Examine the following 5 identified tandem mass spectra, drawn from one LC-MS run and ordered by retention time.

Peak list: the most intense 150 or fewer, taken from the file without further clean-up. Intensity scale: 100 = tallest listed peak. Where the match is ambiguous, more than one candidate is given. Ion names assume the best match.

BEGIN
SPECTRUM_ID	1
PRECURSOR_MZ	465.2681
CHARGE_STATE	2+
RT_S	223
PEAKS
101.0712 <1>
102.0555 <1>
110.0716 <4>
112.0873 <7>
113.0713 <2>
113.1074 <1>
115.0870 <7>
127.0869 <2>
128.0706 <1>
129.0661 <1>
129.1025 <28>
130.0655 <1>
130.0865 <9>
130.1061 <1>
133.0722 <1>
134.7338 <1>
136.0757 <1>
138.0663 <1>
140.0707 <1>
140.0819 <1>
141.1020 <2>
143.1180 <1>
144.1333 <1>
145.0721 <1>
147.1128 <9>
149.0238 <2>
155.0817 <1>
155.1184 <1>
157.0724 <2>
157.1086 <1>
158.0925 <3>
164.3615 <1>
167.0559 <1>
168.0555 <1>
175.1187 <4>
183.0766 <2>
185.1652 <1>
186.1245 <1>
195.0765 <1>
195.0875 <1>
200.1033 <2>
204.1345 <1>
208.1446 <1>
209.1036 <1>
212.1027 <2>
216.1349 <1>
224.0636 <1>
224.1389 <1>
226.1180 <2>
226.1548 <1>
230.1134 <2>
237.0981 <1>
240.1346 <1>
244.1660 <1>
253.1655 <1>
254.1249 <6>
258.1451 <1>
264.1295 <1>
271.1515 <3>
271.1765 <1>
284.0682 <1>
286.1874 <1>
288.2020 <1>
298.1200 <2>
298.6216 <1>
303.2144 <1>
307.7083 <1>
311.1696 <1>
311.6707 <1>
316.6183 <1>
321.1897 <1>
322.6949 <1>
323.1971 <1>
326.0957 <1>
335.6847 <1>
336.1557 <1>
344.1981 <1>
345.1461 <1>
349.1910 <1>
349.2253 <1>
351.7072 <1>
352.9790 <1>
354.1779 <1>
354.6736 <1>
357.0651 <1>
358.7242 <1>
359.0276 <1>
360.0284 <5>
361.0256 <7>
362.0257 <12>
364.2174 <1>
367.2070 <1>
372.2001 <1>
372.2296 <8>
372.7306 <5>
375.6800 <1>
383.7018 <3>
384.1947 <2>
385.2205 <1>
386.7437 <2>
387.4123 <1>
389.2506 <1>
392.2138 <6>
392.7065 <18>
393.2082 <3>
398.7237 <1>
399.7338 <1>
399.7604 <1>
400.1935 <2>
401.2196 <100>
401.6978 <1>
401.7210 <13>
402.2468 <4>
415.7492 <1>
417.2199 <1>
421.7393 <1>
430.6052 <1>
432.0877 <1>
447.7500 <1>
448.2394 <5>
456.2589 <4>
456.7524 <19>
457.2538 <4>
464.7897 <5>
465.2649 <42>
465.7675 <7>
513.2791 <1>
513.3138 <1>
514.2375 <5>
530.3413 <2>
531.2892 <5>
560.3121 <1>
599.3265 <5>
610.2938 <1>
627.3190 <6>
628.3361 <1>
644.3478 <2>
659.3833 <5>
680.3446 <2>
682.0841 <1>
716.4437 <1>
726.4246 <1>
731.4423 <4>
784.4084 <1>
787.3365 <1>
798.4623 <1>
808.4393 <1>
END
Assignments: {"102.0555": "imm. E", "112.0873": "imm. R-NH3", "129.1025": "y1-H2O+", "130.0865": "y1-NH3+", "130.1061": "y1-H2O+ iso1", "147.1128": "y1+", "254.1249": "b2-NH3+", "271.1515": "b2+", "286.1874": "y2-NH3+", "303.2144": "y2+", "321.1897": "y5-H2O++", "372.2001": "a3+", "383.7018": "b6-NH3++", "392.2138": "b6++", "399.7338": "y6-NH3++", "400.1935": "b3+", "456.2589": "precursor-H2O++", "456.7524": "precursor-NH3++", "457.2538": "precursor-NH3++ iso1", "465.2649": "precursor++", "465.7675": "precursor++ iso1", "513.2791": "RENL internal", "513.3138": "y4-NH3+", "514.2375": "b4+", "530.3413": "y4+", "599.3265": "a5+", "610.2938": "b5-NH3+", "627.3190": "b5+", "659.3833": "y5+", "798.4623": "y6-NH3+"}
Peptide: NRENLRK - 0.98
Precursor error: +1.5 ppm | Bond coverage: 5 of 6 | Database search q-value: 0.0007 | Taxon: Mus musculus

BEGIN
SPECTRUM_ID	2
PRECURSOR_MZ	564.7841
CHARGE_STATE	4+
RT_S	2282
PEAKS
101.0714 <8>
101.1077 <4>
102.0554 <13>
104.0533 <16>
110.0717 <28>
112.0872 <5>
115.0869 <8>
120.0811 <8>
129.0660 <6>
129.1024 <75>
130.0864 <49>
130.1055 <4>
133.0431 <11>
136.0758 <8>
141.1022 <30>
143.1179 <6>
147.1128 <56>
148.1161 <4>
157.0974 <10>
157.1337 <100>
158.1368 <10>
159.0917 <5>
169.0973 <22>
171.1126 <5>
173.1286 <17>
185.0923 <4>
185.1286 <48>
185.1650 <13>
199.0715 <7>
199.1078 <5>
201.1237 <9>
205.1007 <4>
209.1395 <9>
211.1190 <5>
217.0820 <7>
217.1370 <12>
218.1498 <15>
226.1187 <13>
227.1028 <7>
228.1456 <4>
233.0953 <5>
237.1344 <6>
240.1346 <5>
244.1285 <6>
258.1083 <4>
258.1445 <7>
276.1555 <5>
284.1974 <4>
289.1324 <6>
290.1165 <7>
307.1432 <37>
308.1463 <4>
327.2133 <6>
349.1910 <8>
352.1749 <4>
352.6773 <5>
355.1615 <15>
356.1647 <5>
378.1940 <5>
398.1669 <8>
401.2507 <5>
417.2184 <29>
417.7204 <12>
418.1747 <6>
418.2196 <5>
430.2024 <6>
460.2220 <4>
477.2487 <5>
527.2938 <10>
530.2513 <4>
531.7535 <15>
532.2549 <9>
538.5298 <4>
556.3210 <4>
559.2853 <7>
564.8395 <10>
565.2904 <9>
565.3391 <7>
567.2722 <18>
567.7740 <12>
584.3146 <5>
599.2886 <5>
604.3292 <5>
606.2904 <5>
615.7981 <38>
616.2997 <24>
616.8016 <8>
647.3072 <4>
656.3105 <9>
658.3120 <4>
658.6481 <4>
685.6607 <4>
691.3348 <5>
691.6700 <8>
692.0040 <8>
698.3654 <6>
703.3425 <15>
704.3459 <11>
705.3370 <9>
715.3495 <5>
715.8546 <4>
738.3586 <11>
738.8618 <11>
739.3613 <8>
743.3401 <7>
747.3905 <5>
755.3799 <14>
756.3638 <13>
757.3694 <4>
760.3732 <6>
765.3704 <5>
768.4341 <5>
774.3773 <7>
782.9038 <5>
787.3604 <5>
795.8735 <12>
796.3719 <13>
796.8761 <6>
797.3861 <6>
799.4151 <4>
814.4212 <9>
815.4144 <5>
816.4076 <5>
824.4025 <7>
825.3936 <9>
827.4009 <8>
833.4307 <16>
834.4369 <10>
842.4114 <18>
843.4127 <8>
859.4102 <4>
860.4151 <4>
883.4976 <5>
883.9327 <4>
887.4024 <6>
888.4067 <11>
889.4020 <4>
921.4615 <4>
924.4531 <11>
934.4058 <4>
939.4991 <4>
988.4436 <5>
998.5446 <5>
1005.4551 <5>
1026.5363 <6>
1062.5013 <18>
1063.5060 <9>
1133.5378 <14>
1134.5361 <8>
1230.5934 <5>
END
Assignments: {"101.0714": "imm. Q", "101.1077": "imm. K", "102.0554": "imm. E", "112.0872": "imm. R-NH3", "129.0660": "AG internal", "129.1024": "y1-H2O+", "130.0864": "y1-NH3+", "130.1055": "y1-H2O+ iso1", "133.0431": "imm. C(cam)", "141.1022": "PA-CO internal", "143.1179": "VA-CO internal", "147.1128": "y1+", "148.1161": "y1+ iso1", "157.0974": "SP-CO internal", "157.1337": "a2+", "158.1368": "a2+ iso1", "169.0973": "PA internal", "171.1126": "VA internal", "185.0923": "SP internal", "185.1286": "b2+", "226.1187": "PAG internal", "228.1456": "AR internal", "258.1083": "QE internal", "284.1974": "b3+", "289.1324": "y2-H2O+", "290.1165": "y2-NH3+", "307.1432": "y2+", "308.1463": "y2+ iso1", "327.2133": "VAR internal", "398.1669": "PAGGD internal", "417.2184": "y7++", "417.7204": "y7++ iso1", "418.1747": "y3-H2O+", "418.2196": "y7++ iso2", "531.7535": "y10++", "532.2549": "y10++ iso1", "567.2722": "y11++", "567.7740": "y11++ iso1", "606.2904": "y5+", "615.7981": "y12++", "616.2997": "y12++ iso1", "616.8016": "y12++ iso2", "658.3120": "y19+++", "658.6481": "y19+++ iso1", "691.3348": "y20+++", "691.6700": "y20+++ iso1", "692.0040": "y20+++ iso2", "703.3425": "b15-H2O++", "738.8618": "b16-H2O++", "739.3613": "b16-H2O++ iso1", "768.4341": "b7+", "815.4144": "y7-H2O+", "816.4076": "y7-NH3+", "833.4307": "y7+", "834.4369": "y7+ iso1", "939.4991": "b9+", "988.4436": "y9-NH3+", "998.5446": "a10+", "1026.5363": "b10+", "1062.5013": "y10+", "1063.5060": "y10+ iso1", "1133.5378": "y11+", "1134.5361": "y11+ iso1", "1230.5934": "y12+"}
Peptide: ALVARQENGSPAGGDARGLEC[Carbamidomethyl]K - 0.90
Precursor error: -0.2 ppm | Bond coverage: 11 of 21 | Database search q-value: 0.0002 | Taxon: Mus musculus

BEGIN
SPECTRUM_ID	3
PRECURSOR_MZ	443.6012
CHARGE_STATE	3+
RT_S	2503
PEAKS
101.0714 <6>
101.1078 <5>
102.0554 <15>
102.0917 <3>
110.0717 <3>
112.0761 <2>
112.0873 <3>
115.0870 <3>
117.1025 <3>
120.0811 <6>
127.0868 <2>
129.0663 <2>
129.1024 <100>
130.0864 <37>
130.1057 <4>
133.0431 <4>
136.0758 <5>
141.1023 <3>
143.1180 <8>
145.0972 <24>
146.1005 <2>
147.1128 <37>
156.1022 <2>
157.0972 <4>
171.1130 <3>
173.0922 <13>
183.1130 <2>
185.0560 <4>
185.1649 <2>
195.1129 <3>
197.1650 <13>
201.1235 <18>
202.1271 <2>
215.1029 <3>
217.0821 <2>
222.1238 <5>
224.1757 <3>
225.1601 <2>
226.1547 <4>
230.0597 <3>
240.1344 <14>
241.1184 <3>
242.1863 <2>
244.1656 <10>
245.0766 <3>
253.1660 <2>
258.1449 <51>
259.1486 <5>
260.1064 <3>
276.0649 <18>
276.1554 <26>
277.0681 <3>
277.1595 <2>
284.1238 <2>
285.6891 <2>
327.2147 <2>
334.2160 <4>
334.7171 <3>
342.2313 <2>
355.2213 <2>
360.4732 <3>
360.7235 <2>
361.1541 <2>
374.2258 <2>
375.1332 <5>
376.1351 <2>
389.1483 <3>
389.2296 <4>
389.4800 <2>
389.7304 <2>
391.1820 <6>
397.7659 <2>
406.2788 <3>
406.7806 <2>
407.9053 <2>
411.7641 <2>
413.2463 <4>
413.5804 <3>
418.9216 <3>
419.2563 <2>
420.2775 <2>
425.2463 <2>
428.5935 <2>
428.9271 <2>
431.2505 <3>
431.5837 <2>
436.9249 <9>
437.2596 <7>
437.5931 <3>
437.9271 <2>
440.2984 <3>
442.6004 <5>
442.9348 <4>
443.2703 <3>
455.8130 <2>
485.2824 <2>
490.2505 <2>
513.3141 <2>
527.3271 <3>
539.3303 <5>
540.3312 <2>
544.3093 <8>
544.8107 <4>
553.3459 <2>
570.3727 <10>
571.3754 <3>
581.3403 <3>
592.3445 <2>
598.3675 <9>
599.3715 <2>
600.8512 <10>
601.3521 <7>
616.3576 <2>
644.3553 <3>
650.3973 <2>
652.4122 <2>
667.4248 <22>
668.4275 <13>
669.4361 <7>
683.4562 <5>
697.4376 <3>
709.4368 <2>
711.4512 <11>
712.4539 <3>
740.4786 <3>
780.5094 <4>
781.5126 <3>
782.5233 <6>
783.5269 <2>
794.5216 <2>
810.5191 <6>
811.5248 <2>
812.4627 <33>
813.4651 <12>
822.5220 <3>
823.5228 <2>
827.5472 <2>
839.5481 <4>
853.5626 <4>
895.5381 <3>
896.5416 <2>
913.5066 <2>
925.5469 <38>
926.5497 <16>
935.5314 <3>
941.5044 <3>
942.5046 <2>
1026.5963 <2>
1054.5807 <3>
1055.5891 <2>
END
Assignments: {"101.1078": "a1+", "102.0554": "imm. E", "112.0873": "imm. R-NH3", "129.1024": "y1-H2O+", "130.0864": "y1-NH3+", "130.1057": "y1-H2O+ iso1", "141.1023": "b3-H2O++", "147.1128": "y1+", "224.1757": "b2-H2O+", "225.1601": "b2-NH3+", "242.1863": "b2+", "258.1449": "y2-H2O+", "259.1486": "y2-H2O+ iso1", "276.1554": "y2+", "277.1595": "y2+ iso1", "327.2147": "GIR internal", "355.2213": "b7-NH3++", "391.1820": "y3+", "411.7641": "b8-NH3++", "420.2775": "b8++", "440.2984": "LGIR internal", "490.2505": "y4+", "527.3271": "b10++", "544.3093": "y10++", "544.8107": "y10++ iso1", "600.8512": "y11++", "601.3521": "y11++ iso1", "709.4368": "b7-NH3+", "822.5220": "b8-NH3+", "823.5228": "b8-NH3+ iso1", "839.5481": "b8+"}
Peptide: KLGIRSALVDEK - 0.99
Precursor error: -0.4 ppm | Bond coverage: 6 of 11 | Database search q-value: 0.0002 | Taxon: Mus musculus

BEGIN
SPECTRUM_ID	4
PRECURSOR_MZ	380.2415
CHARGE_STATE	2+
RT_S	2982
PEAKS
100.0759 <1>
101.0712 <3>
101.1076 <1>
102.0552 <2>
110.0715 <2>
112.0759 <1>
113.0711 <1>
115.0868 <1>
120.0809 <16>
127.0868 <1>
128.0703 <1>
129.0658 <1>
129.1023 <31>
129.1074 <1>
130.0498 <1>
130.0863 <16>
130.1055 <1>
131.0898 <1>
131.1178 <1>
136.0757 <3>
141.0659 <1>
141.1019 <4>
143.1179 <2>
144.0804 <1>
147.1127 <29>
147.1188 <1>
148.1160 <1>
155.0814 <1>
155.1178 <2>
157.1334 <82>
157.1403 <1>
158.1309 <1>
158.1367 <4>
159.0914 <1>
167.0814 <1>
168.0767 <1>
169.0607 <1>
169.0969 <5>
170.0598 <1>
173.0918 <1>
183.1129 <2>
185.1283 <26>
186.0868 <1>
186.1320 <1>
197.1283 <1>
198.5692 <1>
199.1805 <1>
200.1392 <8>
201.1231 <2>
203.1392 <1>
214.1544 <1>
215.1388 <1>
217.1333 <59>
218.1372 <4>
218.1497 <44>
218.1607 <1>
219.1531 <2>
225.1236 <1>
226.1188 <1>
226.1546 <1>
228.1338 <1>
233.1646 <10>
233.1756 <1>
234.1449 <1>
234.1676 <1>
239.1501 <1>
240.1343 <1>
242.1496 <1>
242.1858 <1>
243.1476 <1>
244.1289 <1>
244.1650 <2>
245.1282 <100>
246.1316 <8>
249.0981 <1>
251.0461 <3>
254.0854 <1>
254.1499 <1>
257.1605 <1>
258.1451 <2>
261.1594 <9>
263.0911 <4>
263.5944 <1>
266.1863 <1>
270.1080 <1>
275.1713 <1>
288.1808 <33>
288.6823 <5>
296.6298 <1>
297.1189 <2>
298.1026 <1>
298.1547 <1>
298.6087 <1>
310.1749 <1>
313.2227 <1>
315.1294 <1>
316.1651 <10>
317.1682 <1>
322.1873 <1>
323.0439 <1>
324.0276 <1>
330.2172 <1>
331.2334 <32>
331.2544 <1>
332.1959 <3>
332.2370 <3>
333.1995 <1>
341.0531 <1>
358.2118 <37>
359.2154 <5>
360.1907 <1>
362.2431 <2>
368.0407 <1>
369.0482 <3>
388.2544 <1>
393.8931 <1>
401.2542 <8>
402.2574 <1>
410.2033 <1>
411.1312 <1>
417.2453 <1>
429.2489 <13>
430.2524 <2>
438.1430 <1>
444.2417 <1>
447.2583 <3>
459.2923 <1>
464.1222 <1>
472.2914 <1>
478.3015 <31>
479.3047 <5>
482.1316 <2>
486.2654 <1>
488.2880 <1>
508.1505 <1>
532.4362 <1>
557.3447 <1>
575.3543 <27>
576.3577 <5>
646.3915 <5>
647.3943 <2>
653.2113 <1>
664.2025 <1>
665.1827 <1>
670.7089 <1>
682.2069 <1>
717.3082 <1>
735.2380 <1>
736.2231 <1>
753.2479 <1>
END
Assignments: {"101.1076": "imm. K", "120.0809": "imm. F", "129.1023": "y1-H2O+", "130.0863": "y1-NH3+", "131.0898": "y1-NH3+ iso1", "141.1019": "AP-CO internal", "147.1127": "y1+", "148.1160": "y1+ iso1", "157.1334": "a2+", "158.1367": "a2+ iso1", "169.0969": "AP internal", "185.1283": "b2+", "186.1320": "b2+ iso1", "200.1392": "y2-H2O+", "201.1231": "y2-NH3+", "217.1333": "PF-CO internal", "218.1372": "PF-CO internal iso1", "218.1497": "y2+", "219.1531": "y2+ iso1", "233.1646": "FI-CO internal", "234.1676": "FI-CO internal iso1", "245.1282": "PF internal", "246.1316": "PF internal iso1", "261.1594": "FI internal", "288.1808": "y5++", "288.6823": "y5++ iso1", "313.2227": "y3-H2O+", "316.1651": "APF internal", "317.1682": "APF internal iso1", "331.2334": "y3+", "332.1959": "FIA internal", "332.2370": "y3+ iso1", "333.1995": "FIA internal iso1", "358.2118": "PFI internal", "359.2154": "PFI internal iso1", "401.2542": "a4+", "402.2574": "a4+ iso1", "429.2489": "b4+", "430.2524": "b4+ iso1", "478.3015": "y4+", "479.3047": "y4+ iso1", "575.3543": "y5+", "576.3577": "y5+ iso1", "646.3915": "y6+", "647.3943": "y6+ iso1"}
Peptide: LAPFIAK - 0.95
Precursor error: -0.8 ppm | Bond coverage: 6 of 6 | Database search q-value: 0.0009

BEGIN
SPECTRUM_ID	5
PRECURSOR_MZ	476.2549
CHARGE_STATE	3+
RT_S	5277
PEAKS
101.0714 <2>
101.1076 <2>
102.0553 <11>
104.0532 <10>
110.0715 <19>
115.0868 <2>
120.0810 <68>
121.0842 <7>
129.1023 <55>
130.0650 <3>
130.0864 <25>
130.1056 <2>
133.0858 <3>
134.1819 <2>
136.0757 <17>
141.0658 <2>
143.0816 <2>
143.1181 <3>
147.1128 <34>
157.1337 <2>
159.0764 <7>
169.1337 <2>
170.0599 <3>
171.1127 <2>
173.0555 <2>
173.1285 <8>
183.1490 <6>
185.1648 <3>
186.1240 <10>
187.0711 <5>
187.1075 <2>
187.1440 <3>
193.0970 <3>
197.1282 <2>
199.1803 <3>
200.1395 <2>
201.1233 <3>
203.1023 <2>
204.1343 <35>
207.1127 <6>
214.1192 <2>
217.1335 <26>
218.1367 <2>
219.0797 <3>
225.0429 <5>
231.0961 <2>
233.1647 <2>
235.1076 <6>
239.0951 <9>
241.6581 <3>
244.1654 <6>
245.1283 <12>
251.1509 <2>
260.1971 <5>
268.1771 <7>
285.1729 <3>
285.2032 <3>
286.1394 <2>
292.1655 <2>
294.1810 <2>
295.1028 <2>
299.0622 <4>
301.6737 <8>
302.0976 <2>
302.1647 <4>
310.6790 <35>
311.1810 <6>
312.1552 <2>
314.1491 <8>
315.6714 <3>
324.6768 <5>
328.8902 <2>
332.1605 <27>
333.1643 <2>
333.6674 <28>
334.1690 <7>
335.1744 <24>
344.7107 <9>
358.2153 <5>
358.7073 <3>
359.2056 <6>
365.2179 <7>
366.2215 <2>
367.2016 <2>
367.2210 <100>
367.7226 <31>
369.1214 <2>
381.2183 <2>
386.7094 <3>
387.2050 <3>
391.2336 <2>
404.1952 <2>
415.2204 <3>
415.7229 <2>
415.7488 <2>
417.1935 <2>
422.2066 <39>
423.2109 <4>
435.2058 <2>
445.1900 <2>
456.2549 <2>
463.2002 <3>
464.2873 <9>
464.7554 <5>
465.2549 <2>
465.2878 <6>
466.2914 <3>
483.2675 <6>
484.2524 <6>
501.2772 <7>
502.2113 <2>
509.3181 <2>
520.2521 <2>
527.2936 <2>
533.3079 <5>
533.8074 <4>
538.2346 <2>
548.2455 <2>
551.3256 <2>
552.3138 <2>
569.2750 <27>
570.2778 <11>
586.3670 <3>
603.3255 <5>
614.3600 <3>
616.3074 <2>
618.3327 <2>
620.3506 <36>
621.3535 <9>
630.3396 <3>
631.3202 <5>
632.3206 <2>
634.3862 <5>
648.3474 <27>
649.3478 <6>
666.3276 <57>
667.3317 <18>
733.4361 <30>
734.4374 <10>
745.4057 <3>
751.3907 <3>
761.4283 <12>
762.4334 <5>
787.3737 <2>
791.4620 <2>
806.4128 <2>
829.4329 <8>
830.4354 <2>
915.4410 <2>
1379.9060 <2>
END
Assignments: {"101.1076": "a1+", "102.0553": "imm. E", "104.0532": "imm. M", "120.0810": "imm. F", "121.0842": "imm. F iso1", "129.1023": "y1-H2O+", "130.0864": "y1-NH3+", "130.1056": "y1-H2O+ iso1", "147.1128": "y1+", "186.1240": "y2-H2O+", "187.1075": "y2-NH3+", "204.1343": "y2+", "207.1127": "SF-CO internal", "217.1335": "PF-CO internal", "218.1367": "PF-CO internal iso1", "219.0797": "SM internal", "235.1076": "SF internal", "245.1283": "PF internal", "268.1771": "b2-NH3+", "285.2032": "b2+", "314.1491": "PFS-H2O internal", "315.6714": "b5-H2O++", "324.6768": "b5++", "332.1605": "PFS internal", "333.1643": "PFS internal iso1", "333.6674": "y6++", "334.1690": "y6++ iso1", "335.1744": "y3+", "358.2153": "FLP internal", "381.2183": "b6++", "404.1952": "y4-H2O+", "422.2066": "y4+", "423.2109": "y4+ iso1", "463.2002": "PFSM internal", "483.2675": "b4-H2O+", "484.2524": "b4-NH3+", "501.2772": "b4+", "520.2521": "RESF internal", "569.2750": "y5+", "570.2778": "y5+ iso1", "620.3506": "a5+", "621.3535": "a5+ iso1", "630.3396": "b5-H2O+", "631.3202": "b5-NH3+", "632.3206": "b5-NH3+ iso1", "648.3474": "b5+", "649.3478": "b5+ iso1", "666.3276": "y6+", "667.3317": "y6+ iso1", "733.4361": "a6+", "734.4374": "a6+ iso1", "761.4283": "b6+", "762.4334": "b6+ iso1"}
Peptide: KRESFLPFSMGK - 0.99
Precursor error: -0.7 ppm | Bond coverage: 9 of 11 | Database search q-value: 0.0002

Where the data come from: Taxonomy: Mus musculus. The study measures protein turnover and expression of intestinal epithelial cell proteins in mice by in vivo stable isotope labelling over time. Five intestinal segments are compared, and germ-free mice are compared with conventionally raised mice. Experimental condition: fraction: SAX fraction pH 11. Digestion of the proteins employed trypsin. How were the ions fragmented? By HCD.